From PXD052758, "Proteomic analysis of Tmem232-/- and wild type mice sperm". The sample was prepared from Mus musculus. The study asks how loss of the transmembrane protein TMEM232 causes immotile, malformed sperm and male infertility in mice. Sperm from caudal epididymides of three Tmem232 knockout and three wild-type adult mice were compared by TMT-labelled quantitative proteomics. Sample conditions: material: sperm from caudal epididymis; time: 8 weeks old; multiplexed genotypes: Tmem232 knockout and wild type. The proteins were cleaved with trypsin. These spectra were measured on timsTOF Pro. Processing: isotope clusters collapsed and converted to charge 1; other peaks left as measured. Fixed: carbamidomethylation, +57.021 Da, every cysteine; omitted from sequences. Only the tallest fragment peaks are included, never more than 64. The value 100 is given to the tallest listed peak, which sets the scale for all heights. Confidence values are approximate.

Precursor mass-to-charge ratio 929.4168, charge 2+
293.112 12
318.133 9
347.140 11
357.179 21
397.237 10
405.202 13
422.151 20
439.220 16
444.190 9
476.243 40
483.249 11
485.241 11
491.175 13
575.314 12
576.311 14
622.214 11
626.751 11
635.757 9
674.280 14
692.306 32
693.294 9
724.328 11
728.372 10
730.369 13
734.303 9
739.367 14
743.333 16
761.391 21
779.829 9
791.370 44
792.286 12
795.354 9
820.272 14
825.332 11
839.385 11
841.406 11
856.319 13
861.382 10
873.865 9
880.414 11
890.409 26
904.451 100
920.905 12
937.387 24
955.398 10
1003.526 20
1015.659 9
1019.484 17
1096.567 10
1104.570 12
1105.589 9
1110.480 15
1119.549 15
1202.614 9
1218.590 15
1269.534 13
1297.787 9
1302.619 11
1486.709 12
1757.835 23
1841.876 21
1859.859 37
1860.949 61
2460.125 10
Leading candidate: YEESMNTVLVQEMER (0.99)
Mods: none
Elemental formula: C77H124N20O29S2
Calculated monoisotopic mass: 1856.8285 Da
Share of listed intensity explained: 31%
Backbone bonds with an ion: 8 of 14
Protein match: Dynein axonemal heavy chain 12 (Dnah12, Q3V0Q1)
Species: Mus musculus
Neutral mass: 1856.819 Da
Assignments: 904.45 = y7; 791.37 = y6; 692.31 = y5; 422.15 = b3; 1003.53 = y8; 1218.59 = y10; 674.28 = y5-H2O; 491.18 = b4-H2O; 1104.57 = y9; 293.11 = b2; 920.91 = parent-NH3++; 347.14 = internal MNT; 622.21 = b5-H2O; 839.39 = y14-NH3++